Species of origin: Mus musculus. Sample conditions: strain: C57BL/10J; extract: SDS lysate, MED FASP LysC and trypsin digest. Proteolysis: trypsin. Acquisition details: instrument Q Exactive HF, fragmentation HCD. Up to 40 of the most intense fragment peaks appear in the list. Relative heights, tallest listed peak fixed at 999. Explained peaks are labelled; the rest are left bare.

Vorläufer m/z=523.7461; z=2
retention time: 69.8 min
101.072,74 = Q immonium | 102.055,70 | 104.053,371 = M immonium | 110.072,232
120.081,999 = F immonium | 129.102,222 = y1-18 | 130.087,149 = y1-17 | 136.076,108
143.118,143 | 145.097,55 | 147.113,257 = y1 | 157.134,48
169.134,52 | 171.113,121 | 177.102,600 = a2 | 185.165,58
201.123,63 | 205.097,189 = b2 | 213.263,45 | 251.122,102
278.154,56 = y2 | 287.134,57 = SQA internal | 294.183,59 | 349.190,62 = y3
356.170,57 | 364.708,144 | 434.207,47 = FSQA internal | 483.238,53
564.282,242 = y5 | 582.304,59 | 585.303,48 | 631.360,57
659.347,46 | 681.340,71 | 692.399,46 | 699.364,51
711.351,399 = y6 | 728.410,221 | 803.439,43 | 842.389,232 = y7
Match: GFMFSQAMK
Conf.: near certain
Mods: none
Molecular formula: C47H71N11O12S2
Share of listed intensity explained: 66%
Bond coverage: 6 of 8
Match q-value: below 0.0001
Source protein: A-kinase anchor protein 10, mitochondrial (Akap10, O88845)
Measured neutral mass: 1045.478 Da